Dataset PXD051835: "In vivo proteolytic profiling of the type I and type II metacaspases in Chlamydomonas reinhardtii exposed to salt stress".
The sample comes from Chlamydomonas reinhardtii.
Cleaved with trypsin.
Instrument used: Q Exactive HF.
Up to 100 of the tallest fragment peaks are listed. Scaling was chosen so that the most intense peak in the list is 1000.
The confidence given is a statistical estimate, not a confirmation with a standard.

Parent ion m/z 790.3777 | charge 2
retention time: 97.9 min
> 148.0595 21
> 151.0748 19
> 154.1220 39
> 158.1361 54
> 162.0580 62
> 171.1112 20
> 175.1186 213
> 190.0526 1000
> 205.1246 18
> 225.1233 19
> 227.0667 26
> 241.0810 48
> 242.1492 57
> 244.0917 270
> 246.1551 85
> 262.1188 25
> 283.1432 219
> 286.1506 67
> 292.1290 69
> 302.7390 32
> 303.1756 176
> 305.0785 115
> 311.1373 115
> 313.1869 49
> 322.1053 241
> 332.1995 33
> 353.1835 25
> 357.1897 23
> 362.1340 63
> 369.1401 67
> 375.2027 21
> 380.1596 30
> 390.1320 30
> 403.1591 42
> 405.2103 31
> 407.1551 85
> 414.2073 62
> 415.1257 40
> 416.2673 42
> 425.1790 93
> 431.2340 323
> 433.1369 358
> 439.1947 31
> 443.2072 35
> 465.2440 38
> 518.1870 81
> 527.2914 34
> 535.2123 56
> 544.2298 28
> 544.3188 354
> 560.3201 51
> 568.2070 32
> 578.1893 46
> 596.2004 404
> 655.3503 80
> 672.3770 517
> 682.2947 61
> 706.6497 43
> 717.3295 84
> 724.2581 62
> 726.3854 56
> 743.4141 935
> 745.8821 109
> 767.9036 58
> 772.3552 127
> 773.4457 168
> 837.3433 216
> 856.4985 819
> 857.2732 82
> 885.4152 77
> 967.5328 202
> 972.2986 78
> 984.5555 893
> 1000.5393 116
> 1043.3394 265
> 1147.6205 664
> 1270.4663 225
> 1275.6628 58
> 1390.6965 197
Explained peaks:
  175.1186 y1 +R
  303.1756 y2 +Q
  431.2340 y3 +Q
  544.3188 y4 +L
  672.3770 y5 +Q
  743.4141 y6 +A
  856.4985 y7 +L
  984.5555 y8 +Q
  1147.6205 y9 +Y
  1390.6965 y11 +DQ
  190.0526 b1 +(+42.01)-M(+15.99)
  305.0785 b2 +D
  433.1369 b3 +Q
  596.2004 b4 +Y
  724.2581 b5 +Q
  837.3433 b6 +L
  286.1506 y2-NH3
  414.2073 y3-NH3
  527.2914 y4-NH3
  655.3503 y5-NH3
  726.3854 y6-NH3
  967.5328 y8-NH3
  241.0810 b2-CH4SO
  369.1401 b3-CH4SO
  415.1257 b3-H2O
  578.1893 b4-H2O
  162.0580 a1
  568.2070 a4
  242.1492 internal QL
  244.0917 internal DQ
  292.1290 internal QY
  313.1869 internal QLA
  405.2103 internal YQL
  407.1551 internal DQY
  535.2123 internal DQYQ
Leading candidate: (+42.01)-M(+15.99)DQYQLAQLQQR, probability 99%
Mass error: -3.3 ppm | Backbone bonds with an ion: 11 of 11 | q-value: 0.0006 | Protein: C3H1-type domain-containing protein (CHLRE_06g293750v5, A0A2K3DQK7) | Species: Chlamydomonas reinhardtii | Precursor neutral mass: 1578.741 Da | Stretches of unproven order: none